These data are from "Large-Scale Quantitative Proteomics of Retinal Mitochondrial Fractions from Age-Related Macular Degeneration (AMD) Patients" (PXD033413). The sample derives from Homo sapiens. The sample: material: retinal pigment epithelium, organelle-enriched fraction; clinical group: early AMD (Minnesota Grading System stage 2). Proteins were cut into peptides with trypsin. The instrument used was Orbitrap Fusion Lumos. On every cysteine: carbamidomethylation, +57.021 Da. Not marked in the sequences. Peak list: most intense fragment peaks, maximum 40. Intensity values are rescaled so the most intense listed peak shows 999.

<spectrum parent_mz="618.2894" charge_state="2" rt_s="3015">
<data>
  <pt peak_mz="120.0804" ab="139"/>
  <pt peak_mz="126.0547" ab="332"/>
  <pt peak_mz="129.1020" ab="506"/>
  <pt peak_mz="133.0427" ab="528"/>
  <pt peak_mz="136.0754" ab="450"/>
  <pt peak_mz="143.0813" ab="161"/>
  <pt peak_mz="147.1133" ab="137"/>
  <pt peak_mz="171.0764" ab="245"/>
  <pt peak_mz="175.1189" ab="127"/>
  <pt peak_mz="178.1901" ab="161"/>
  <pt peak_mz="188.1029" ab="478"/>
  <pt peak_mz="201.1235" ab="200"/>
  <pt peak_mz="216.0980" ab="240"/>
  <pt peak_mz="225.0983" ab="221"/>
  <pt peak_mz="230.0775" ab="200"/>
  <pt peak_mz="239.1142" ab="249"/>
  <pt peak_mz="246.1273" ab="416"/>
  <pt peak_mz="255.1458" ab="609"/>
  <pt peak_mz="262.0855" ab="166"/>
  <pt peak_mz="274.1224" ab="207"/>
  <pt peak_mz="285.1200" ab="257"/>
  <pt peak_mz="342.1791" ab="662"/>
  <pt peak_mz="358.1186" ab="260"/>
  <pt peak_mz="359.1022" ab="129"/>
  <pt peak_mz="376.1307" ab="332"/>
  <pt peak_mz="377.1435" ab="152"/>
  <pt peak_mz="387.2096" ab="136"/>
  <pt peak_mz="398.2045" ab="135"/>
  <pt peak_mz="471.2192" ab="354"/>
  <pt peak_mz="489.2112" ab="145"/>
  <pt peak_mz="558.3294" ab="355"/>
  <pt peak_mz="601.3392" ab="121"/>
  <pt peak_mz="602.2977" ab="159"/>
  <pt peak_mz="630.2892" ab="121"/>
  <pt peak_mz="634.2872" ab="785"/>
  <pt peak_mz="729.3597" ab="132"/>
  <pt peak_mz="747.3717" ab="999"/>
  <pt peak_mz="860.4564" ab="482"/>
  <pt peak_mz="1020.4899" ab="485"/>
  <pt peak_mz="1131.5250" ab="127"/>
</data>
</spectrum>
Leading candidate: NTCIIYESHV
Est. probability: 0.99
Other candidates: nothing close
Theoretical neutral mass: 1234.5652 Da; Precursor mass error: -0.8 ppm; Matched intensity: 69%; Cleavages seen: 7 of 9; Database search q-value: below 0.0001; Species: Homo sapiens; Precursor neutral mass: 1234.564 Da; Residues whose order the peaks leave open: N1-T2, H9-V10
Marked peaks:
133.0427,immonium C(cam)
136.0754,immonium Y
188.1029,a2
216.0980,b2
225.0983,internal SH
246.1273,internal CI-CO
255.1458,y2
262.0855,internal TC
274.1224,internal CI
342.1791,y3
358.1186,b3-H2O
359.1022,b3-NH3
376.1307,b3
387.2096,internal CII
471.2192,y4
489.2112,b4
602.2977,b5
634.2872,y5
729.3597,y6-H2O
747.3717,y6
860.4564,y7
1020.4899,y8